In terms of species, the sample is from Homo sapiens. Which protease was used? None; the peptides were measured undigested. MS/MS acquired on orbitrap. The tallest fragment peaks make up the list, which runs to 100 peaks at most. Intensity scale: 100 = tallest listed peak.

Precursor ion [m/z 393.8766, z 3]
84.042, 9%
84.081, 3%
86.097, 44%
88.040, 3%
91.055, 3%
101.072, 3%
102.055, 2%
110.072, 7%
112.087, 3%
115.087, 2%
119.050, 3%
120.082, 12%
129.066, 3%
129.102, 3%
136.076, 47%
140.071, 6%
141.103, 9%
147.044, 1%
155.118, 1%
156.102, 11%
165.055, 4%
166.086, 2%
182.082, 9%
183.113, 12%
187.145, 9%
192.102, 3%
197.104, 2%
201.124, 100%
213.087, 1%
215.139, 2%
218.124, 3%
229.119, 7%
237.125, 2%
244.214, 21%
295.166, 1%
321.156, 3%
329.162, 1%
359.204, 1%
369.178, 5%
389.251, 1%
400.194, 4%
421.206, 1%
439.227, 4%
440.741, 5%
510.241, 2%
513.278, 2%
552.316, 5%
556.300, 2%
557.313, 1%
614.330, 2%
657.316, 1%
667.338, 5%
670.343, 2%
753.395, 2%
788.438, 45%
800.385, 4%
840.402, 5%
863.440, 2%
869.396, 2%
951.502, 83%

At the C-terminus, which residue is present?
Tyrosine [Y].

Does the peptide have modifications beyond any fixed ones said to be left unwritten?
No, there is none to report.

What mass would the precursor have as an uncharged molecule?
Mass (neutral) 1178.608 Da, computed as (m/z − 1.00728) × 3.

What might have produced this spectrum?
DIAGRDITRY
Confidence: very strong

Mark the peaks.
y1 at 182.082 | y3 at 439.227 | y4 at 552.316 | y5 at 667.338 | y7++ at 440.741 | y8 at 951.502 | b2 at 229.119 | b5 at 513.278 | y2-NH3 at 321.156 | y7-NH3 at 863.440 | a1 at 88.040 | a2 at 201.124 | internal-AG-CO at 101.072 | internal-AG at 129.066 | internal-IT-CO at 187.145 | internal-IT at 215.139 | internal-AGRD at 400.194 | Imm-L/I at 86.097 | Imm-R-NH3 at 112.087 | Imm-Y at 136.076

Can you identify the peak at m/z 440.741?
The ion y7++ gives the peak at m/z 440.741; it corresponds to the last 7 residues (GRDITRY), charge 2+.

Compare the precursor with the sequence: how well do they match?
The calculated value is m/z 393.8754, and the resulting error is +3.0 ppm.

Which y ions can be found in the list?
y1, y3, y4, y5, y7 and y8.